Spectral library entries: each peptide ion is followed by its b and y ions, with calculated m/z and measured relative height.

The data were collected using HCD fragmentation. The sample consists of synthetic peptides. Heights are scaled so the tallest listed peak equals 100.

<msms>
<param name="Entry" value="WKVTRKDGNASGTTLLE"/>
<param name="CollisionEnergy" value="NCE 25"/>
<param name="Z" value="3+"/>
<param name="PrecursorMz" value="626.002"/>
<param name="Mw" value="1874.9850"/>
<mz>148.060 261.145 315.182 414.250 701.365 751.889 781.413 791.415 808.431 864.973</mz>
<h>30.00 27.00 1.00 1.00 3.00 32.01 1.00 1.00 100.00 37.99</h>
<ion>"y1+" "y2+" "b2+" "b3+" "b13++" "b14++" "y15++" "y8+" "b15++" "b16++"</ion>
</msms>

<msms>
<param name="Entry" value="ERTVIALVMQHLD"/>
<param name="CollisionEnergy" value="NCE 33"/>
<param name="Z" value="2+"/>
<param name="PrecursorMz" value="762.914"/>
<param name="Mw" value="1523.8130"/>
<mz>247.129 384.188 392.240 441.774 486.267 507.294 512.246 599.351 639.853 643.287 670.388 696.395 698.392 742.355 783.472 882.541 926.476 1013.581 1039.560 1141.640</mz>
<h>4.82 55.42 9.64 16.87 4.82 8.44 6.02 10.85 54.20 14.45 16.87 16.87 4.82 7.23 36.13 51.81 4.82 44.58 3.61 100.00</h>
<ion>"y2+" "y3+" "b7++" "b8++" "b4+" "b9++" "y4+" "b5+" "b11++" "y5+" "b6+" "b12++" "y12++" "y6+" "b7+" "b8+" "y8+" "b9+" "y9+" "b10+"</ion>
</msms>

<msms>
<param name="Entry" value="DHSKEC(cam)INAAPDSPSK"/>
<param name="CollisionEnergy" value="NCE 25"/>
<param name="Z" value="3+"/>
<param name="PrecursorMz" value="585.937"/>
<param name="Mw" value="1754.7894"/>
<mz>147.113 253.093 315.658 331.198 340.125 351.177 379.150 418.230 435.692 443.717 492.714 528.232 533.257 563.751 580.274 597.263 630.309 669.791 701.346 708.843 713.307 752.359 757.293 772.384 805.349 870.377 886.427 1126.495</mz>
<h>2.00 23.00 14.00 6.00 2.00 5.00 3.00 27.00 14.00 1.00 10.00 25.00 2.00 49.00 91.99 2.00 100.00 16.00 28.00 3.00 3.00 38.99 2.00 23.00 1.00 6.00 20.00 4.00</h>
<ion>"y1+" "b2+" "y6++" "y3+" "b3+" "y7++" "b6++" "y4+" "b7++" "y9++" "b8++" "b9++" "y5+" "b10++" "y11++" "b5+" "y6+" "b12++" "y7+" "y13++" "b13++" "y14++" "b6+" "y8+" "b15++" "b7+" "y9+" "b10+"</ion>
</msms>

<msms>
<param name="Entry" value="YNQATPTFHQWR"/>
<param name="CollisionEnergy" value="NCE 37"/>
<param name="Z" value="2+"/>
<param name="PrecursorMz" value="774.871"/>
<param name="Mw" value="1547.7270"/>
<mz>175.119 278.114 361.198 406.172 437.720 477.209 486.246 489.257 536.770 626.316 773.384 874.432 971.485 1072.532 1143.569 1271.628</mz>
<h>16.00 24.00 11.00 16.00 2.00 3.00 9.00 12.00 3.00 17.00 13.00 8.00 100.00 26.00 24.00 6.00</h>
<ion>"y1+" "b2+" "y2+" "b3+" "y6++" "b4+" "y7++" "y3+" "y8++" "y4+" "y5+" "y6+" "y7+" "y8+" "y9+" "y10+"</ion>
</msms>

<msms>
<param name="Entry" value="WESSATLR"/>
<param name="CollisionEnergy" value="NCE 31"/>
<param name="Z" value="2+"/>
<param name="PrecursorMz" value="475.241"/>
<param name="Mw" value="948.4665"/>
<mz>175.119 288.203 316.129 389.251 460.288 547.320 634.352 763.394</mz>
<h>8.00 3.00 9.00 6.00 8.00 20.00 100.00 49.00</h>
<ion>"y1+" "y2+" "b2+" "y3+" "y4+" "y5+" "y6+" "y7+"</ion>
</msms>

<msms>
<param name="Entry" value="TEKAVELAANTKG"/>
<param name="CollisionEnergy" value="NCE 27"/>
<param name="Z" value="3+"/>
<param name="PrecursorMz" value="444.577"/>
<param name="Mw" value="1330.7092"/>
<mz>204.134 210.116 231.098 245.635 265.153 281.153 305.182 329.674 337.695 359.193 386.216 419.225 421.735 430.230 490.262 529.298 551.317 561.299 615.838 658.341 674.383 771.425 803.426 842.462</mz>
<h>20.00 1.00 9.00 7.00 1.00 11.00 21.00 22.00 6.00 5.00 15.00 45.00 6.00 13.00 100.00 22.00 9.00 89.99 2.00 77.98 26.00 32.01 2.00 6.00</h>
<ion>"y2+" "y4++" "b2+" "y5++" "b5++" "y6++" "y3+" "b6++" "y7++" "b3+" "b7++" "y4+" "b8++" "b4+" "y5+" "b5+" "y11++" "y6+" "y12++" "b6+" "y7+" "b7+" "y8+" "b8+"</ion>
</msms>